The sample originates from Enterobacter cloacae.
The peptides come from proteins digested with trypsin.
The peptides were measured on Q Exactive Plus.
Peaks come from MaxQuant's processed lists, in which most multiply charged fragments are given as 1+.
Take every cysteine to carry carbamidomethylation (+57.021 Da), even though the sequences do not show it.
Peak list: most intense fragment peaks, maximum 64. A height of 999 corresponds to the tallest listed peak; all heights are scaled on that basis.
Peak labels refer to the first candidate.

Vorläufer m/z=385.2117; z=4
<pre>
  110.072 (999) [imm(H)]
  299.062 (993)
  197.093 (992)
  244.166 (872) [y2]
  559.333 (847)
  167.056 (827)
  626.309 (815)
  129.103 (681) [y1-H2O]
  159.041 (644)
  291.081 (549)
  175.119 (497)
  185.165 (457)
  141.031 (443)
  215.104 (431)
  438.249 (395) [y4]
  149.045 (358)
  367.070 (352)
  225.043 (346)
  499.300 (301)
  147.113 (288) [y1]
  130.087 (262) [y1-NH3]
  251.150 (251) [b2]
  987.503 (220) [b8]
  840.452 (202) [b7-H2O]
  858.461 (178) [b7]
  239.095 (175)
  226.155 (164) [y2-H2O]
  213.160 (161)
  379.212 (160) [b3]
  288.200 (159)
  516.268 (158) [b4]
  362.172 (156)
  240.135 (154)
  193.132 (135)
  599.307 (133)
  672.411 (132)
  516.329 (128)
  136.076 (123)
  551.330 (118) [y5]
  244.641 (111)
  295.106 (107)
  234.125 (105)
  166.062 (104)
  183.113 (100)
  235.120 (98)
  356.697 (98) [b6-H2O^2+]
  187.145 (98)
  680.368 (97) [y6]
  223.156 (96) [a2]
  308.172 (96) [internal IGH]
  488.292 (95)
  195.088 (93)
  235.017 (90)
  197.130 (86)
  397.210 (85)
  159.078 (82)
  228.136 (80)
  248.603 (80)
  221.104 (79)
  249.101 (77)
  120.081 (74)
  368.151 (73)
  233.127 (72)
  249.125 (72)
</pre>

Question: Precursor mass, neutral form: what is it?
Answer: By the relation M = (m/z − 1.00728) × 4, M is 1536.818 Da.

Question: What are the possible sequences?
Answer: LHQHLTQEIGHPK
Posterior probability: 0.99
Also possible: none found

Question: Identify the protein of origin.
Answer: Bacteriophage Mx8 p63 C-terminal domain-containing protein (HWQ14_15455, A0A7H8UHE4), residues 277 to 289.

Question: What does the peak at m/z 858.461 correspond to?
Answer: For m/z 858.461, the assignment is b7: the first 7 residues (LHQHLTQ), charge 1+.

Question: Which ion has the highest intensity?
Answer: The ion at m/z 110.072 is imm(H), corresponding to the immonium ion of histidine.